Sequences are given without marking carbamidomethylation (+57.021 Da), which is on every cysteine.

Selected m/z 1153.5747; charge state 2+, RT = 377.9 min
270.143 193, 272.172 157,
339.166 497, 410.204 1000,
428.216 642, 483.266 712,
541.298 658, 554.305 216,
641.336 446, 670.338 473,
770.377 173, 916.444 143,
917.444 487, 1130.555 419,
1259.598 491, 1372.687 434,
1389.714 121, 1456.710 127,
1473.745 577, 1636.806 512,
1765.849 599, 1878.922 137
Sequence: [Formyl]-ALGSAIEYTIENVFESAPNPR
Posterior probability: 85%
Modifications: formylation on the N-terminus
Molecular formula: C102H156N26O35
Theoretical neutral mass: 2305.1226 Da
Matched intensity: 100%
Bond coverage: 14 of 20
Protein: Collagen alpha-3(VI) chain (COL6A3, P12111)
Measured neutral mass: 2305.135 Da
Explained peaks: {"y2": 272.17, "y4": 483.27, "y5": 554.31, "y6": 641.34, "y7": 770.38, "y8": 917.44, "y10": 1130.56, "y11": 1259.60, "y12": 1372.69, "y13": 1473.75, "y14": 1636.81, "y15": 1765.85, "y16": 1878.92, "b3": 270.14, "b5": 428.22, "b6": 541.30, "b7": 670.34, "b13": 1389.71, "y13-NH3": 1456.71, "b4-H2O": 339.17, "b5-H2O": 410.20, "b9-H2O": 916.44}

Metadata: Derived from Homo sapiens. Sample conditions: strain: adipose tissue-derived mesenchymal stem cells (passage 4); material: small extracellular vesicles from culture supernatant; treatment: none (control); medium: serum-free advanced DMEM with GlutaMAX; time: 48 h conditioning; extract: ultracentrifugation-enriched small extracellular vesicles, tryptic digest. Proteolytic enzyme: trypsin. The mass spectrometer was Q Exactive HF.